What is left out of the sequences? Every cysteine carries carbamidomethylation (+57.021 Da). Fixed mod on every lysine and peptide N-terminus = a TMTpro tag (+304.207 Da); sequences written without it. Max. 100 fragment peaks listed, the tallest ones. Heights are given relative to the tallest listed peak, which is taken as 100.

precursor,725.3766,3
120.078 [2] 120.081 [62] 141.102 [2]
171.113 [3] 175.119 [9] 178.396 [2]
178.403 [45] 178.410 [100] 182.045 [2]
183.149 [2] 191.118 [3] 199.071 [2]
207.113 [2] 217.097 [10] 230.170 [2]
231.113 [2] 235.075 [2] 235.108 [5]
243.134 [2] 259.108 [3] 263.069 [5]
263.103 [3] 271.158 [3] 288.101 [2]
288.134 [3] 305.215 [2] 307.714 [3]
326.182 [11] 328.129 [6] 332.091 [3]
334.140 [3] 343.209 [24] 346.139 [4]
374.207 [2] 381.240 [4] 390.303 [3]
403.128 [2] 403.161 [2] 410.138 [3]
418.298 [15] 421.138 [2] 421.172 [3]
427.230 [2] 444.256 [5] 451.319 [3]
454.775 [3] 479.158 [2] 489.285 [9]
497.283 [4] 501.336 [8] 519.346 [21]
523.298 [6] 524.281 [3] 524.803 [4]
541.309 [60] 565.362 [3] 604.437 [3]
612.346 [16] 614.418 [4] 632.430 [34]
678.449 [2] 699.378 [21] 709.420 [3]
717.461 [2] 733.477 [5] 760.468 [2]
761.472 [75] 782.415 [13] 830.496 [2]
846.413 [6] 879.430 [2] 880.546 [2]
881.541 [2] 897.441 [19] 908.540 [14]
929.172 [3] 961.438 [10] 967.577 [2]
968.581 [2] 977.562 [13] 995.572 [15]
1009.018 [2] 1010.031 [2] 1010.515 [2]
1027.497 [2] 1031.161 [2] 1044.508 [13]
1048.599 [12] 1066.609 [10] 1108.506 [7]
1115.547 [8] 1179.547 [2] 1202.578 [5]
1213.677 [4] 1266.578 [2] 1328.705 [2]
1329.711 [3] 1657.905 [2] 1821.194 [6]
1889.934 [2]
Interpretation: LTLEFSAFDM(ox)SAPTPAR
Probability: 99%
Could also be: none
Calculated monoisotopic mass: 2173.1050 Da
Error: +1.4 ppm
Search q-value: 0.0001
Protein match: Ubiquitin-like modifier-activating enzyme ATG7 (ATG7, O95352)
Measured neutral mass: 2173.108 Da
Fragment matches: 175.12 -> y1 | 343.21 -> y3 | 444.26 -> y4 | 541.31 -> y5 | 271.16 -> y5^2+ | 612.35 -> y6 | 699.38 -> y7 | 846.41 -> y8 | 961.44 -> y9 | 1108.51 -> y10 | 1179.55 -> y11 | 1266.58 -> y12 | 418.30 -> b1 | 519.35 -> b2 | 632.43 -> b3 | 761.47 -> b4 | 908.54 -> b5 | 995.57 -> b6 | 1066.61 -> b7 | 1213.68 -> b8 | 1328.71 -> b9 | 326.18 -> y3-NH3 | 427.23 -> y4-NH3 | 523.30 -> y5-H2O | 524.28 -> y5-NH3 | 782.42 -> y8-CH4SO | 897.44 -> y9-CH4SO | 1044.51 -> y10-CH4SO | 1115.55 -> y11-CH4SO | 1202.58 -> y12-CH4SO | 501.34 -> b2-H2O | 614.42 -> b3-H2O | 977.56 -> b6-H2O | 1048.60 -> b7-H2O | 390.30 -> a1 | 604.44 -> a3 | 733.48 -> a4 | 880.55 -> a5 | 967.58 -> a6 | 207.11 -> int. FS-CO | 217.10 -> int. FS-H2O | 235.08 -> int. M(ox)S | 235.11 -> int. FS | 243.13 -> int. LE | 263.07 -> int. DM(ox) | 263.10 -> int. FD | 334.14 -> int. AFD | 403.16 -> int. M(ox)SAP | 410.14 -> int. FDM(ox) | 421.14 -> int. DM(ox)SA | 421.17 -> int. SAFD | 120.08 -> imm(F) | 305.22 -> cleaved tag | 968.58 -> a6 isotope | 1329.71 -> b9 isotope

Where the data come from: The material is from Homo sapiens. Proteins were digested with trypsin. Acquired on Orbitrap Fusion Lumos with HCD.